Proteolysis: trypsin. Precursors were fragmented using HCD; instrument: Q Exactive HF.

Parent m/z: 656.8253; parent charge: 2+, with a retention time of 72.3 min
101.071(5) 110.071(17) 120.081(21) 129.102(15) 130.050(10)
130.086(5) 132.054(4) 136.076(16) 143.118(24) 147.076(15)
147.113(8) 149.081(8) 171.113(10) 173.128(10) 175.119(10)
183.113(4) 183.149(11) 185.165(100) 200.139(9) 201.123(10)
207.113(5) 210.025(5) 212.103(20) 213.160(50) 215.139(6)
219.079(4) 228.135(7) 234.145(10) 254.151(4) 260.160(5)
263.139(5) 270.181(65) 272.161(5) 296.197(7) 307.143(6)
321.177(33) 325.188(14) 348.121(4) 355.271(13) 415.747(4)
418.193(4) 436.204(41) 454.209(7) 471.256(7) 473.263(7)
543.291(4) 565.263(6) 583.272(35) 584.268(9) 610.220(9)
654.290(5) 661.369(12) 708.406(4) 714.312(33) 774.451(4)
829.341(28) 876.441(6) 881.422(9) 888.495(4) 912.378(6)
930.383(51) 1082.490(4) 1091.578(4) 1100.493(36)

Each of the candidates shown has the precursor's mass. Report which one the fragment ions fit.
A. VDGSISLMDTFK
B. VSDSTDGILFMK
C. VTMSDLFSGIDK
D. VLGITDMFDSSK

D = VLGITDMFDSSK. In terms of matched b and y ions, the counts are 1 for A, 2 for B, 3 for C and 11 for D.

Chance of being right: 99%
Peak identities: {"a2": 185.165, "b3": 270.181, "y8": 930.383, "b2": 213.160, "y4": 436.204, "y10": 1100.493, "y5": 583.272, "y3": 321.177, "y6": 714.312, "y7": 829.341, "int. LG-CO": 143.118, "F immonium": 120.081, "y1-H2O": 129.102, "int. LG": 171.113, "y2": 234.145, "y1": 147.113, "int. IT": 215.139, "y8-H2O": 912.378, "y5-H2O": 565.263, "int. GIT": 272.161, "y1-NH3": 130.086, "int. GIT-H2O": 254.151, "y10-H2O": 1082.490, "int. TDM": 348.121, "y4-H2O": 418.193}